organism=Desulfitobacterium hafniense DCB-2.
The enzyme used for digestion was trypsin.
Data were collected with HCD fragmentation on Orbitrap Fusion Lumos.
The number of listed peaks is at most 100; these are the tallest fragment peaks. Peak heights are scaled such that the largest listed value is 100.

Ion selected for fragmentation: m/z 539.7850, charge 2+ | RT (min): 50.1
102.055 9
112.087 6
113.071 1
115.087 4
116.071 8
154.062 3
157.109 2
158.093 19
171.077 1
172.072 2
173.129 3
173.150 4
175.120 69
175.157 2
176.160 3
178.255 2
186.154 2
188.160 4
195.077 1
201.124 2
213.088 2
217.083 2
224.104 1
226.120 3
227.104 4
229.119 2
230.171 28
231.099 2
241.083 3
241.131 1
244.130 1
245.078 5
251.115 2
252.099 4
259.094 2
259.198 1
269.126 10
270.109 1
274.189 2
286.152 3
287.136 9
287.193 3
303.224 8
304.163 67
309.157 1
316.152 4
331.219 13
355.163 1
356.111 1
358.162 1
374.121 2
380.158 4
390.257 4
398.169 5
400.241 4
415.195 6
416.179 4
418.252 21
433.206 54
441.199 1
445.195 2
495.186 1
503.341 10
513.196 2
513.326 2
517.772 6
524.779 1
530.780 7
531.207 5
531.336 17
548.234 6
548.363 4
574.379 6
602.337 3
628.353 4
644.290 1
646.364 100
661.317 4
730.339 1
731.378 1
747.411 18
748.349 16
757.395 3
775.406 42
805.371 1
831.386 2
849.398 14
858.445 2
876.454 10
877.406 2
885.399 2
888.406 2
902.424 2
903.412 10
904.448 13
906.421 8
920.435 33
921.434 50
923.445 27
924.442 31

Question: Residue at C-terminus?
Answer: R = arginine.

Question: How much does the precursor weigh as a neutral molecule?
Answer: (m/z − 1.00728) × 2 = 1077.555 Da.

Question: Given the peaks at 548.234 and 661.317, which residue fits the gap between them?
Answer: The two peaks differ by 113.083; this matches leucine or isoleucine (L/I), residue mass 113.084.

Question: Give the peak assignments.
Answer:
y_1: 175.120
y_2: 304.163
y_3: 433.206
y_4: 548.234
y_5: 661.317
y_6: 748.349
b_1: 331.219
b_2: 418.252
b_3: 531.336
b_4: 646.364
b_5: 775.406
b_6: 904.448
y_1-H2O: 157.109
y_1-NH3: 158.093
y_2-H2O: 286.152
y_2-NH3: 287.136
y_3-H2O: 415.195
y_3-NH3: 416.179
y_4-NH3: 531.207
y_5-NH3: 644.290
y_6-H2O: 730.339
b_2-H2O: 400.241
b_3-H2O: 513.326
b_4-H2O: 628.353
b_5-H2O: 757.395
a_1: 303.224
a_2: 390.257
a_3: 503.341
a_5: 747.411
a_6: 876.454
p-H2O++: 530.780
SL-CO internal: 173.129
SL internal: 201.124
DE-CO internal: 217.083
LD internal: 229.119
EE-CO internal: 231.099
EE-H2O internal: 241.083
DE internal: 245.078
EE internal: 259.094
SLD internal: 316.152
DEE-H2O internal: 356.111
LDE internal: 358.162
DEE internal: 374.121
SLDE internal: 445.195
imm. E: 102.055
imm. R-NH3: 112.087
whole tag: 230.171

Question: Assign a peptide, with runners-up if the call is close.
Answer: (tmt)-TSLDEER
Confidence: 0.99

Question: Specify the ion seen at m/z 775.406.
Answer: The signal at m/z 775.406 is annotated b_5: the first 5 residues (TSLDE), charge 1+.

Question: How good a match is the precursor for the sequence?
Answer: The deviation from the calculated m/z of 539.7825 is +4.6 ppm.